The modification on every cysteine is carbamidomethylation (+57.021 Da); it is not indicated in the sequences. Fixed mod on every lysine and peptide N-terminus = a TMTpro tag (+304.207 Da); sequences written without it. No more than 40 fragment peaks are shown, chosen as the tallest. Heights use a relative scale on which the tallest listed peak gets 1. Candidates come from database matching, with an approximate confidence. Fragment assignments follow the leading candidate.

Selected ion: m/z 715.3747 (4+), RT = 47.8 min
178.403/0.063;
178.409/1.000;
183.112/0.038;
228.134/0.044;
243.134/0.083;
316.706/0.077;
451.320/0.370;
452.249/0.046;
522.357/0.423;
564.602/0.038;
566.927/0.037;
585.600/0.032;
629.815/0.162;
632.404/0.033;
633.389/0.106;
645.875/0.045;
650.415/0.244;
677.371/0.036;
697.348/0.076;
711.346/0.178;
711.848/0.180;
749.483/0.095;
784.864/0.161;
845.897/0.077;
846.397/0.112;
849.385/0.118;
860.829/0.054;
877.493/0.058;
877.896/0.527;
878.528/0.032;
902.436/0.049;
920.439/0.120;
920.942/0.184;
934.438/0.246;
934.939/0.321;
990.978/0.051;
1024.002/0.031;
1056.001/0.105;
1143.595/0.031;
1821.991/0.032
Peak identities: 877.896: b(13)^2 | 522.357: y(2) | 451.320: y(1) | 934.939: b(14)^2 13C | 934.438: b(14)^2 | 650.415: y(3) | 711.848: b(10)^2 13C | 711.346: b(10)^2 | 629.815: b(9)^2 | 784.864: b(11)^2 | 849.385: b(12)^2 | 633.389: y(3)-NH3 | 749.483: y(4) | 243.134: internal EL | 877.493: b(6) | 990.978: b(15)^2 | 228.134: internal VQ | 632.404: y(3)-H2O | 878.528: y(5) | 1143.595: b(8)
Putative IDs:
1. GATELTHEDYM[Oxidation]EGILEVQAK (99%)
Modified residues: oxidation on M11
Elemental formula: C112[13C]14H202N26[15N]4O42S
Theoretical neutral mass: 2857.4665 Da
Explained intensity: 61%
Bond coverage: 13 of 19
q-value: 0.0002
Protein match: 26S proteasome regulatory subunit 6A (PSMC3, P17980)
Protein positions: 411-430
Taxon: Homo sapiens

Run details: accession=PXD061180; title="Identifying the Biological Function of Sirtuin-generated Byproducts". The sample originates from Homo sapiens. The digesting enzyme was trypsin. Note that the data were acquired on Orbitrap Fusion Lumos with HCD fragmentation.